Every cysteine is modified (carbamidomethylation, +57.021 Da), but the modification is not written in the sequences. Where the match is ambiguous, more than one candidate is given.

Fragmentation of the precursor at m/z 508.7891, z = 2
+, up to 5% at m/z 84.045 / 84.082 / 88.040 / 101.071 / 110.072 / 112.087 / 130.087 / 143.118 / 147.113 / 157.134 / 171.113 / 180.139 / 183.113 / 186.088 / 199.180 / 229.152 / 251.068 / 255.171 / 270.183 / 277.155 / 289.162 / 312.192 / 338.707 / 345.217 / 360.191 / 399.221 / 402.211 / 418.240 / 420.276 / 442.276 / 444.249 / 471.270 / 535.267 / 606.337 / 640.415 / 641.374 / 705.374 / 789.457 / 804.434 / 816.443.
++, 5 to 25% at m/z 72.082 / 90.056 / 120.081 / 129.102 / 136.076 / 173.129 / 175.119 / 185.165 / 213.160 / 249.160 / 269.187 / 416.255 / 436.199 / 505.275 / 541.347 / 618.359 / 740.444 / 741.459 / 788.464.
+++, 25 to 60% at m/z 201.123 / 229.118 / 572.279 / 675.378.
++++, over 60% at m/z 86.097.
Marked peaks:
175.119 y1
418.240 y4
505.275 y5
618.359 y6
675.378 y7
788.464 y8
229.118 b2
399.221 b4
442.276 y9-H2O(2+)
88.040 a1
201.123 a2
143.118 int IG-CO
171.113 int IG
72.082 imm(V)
86.097 imm(L/I)
112.087 imm(R-NH3)
Peptide candidates: {"DLIGLSGVSR": "near certain"}
Modified residues: none | Monoisotopic mass: 1015.5662 Da | Error: -2.5 ppm | Explained intensity: 54% | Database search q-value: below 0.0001 | Source protein: TonB-dependent receptor (MXAN_6044, Q1CZJ4) | Observed mass: 1015.564 Da

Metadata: Organism(s): Myxococcus xanthus DK 1622. Sample conditions: strain: DK1622 derivative. The enzyme used for digestion was trypsin. MS/MS acquired on Q Exactive.